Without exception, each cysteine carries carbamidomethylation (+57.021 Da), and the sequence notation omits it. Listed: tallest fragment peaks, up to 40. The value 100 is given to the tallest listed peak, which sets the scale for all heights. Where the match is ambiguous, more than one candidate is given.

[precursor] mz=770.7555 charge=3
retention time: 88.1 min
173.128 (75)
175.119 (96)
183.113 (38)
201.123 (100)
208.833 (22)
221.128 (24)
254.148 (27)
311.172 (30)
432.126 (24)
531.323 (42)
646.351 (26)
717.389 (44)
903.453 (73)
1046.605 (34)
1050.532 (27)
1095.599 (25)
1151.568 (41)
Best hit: VTALLTHPNVITFGEADAATLR (0.90)
PTMs: none; Formula: C103H168N28O32; Monoisotopic mass: 2309.2379 Da; Intensity explained: 87%; Bond coverage: 9 of 21; Precursor neutral mass: 2309.245 Da; Residues whose order the peaks leave open: V1-T2, A3-V10, G14-E15, A18-L21
Interpreted peaks:
  201.123 b2
  175.119 y1
  173.128 a2
  903.453 y9
  717.389 y7
  531.323 y5
  1151.568 y11
  183.113 b2-H2O
  1046.605 b10
  311.172 PNV internal
  254.148 b3-H2O
  1050.532 y10
  646.351 y6

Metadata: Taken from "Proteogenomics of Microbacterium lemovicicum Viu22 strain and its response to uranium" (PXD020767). Origin (species): Microbacterium sp. LEw-1055. Conditions of this sample: strain: Viu22. Protease for the digest: trypsin. The instrument was Q Exactive HF.